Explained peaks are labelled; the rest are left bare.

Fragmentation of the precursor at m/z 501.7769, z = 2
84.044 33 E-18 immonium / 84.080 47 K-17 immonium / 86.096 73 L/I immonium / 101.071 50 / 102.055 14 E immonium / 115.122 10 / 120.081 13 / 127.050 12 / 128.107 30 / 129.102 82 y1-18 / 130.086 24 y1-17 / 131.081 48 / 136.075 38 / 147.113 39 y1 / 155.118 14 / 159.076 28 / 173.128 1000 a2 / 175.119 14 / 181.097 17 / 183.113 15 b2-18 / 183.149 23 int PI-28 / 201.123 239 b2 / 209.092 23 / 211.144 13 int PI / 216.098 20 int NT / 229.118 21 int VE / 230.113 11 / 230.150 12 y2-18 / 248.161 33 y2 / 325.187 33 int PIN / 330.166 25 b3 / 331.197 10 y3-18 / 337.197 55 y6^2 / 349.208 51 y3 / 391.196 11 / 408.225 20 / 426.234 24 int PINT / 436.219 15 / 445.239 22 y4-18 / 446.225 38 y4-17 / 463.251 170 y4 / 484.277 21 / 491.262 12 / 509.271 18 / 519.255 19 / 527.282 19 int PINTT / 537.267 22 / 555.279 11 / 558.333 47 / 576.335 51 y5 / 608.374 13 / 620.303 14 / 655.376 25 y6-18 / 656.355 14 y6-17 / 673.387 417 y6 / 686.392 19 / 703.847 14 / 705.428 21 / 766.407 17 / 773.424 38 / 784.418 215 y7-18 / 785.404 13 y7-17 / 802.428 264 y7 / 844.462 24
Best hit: TVEPINTTK
Confidence: confident
Other candidates: n/a
Calculated monoisotopic mass: 1001.5393 Da | Explained intensity: 83% | Bond coverage: 7 of 8 | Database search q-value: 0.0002

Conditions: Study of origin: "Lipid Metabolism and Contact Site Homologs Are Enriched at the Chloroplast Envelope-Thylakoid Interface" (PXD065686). The sample was taken from Lathyrus oleraceus. The digest was prepared with trypsin. MS instrument: Orbitrap Eclipse.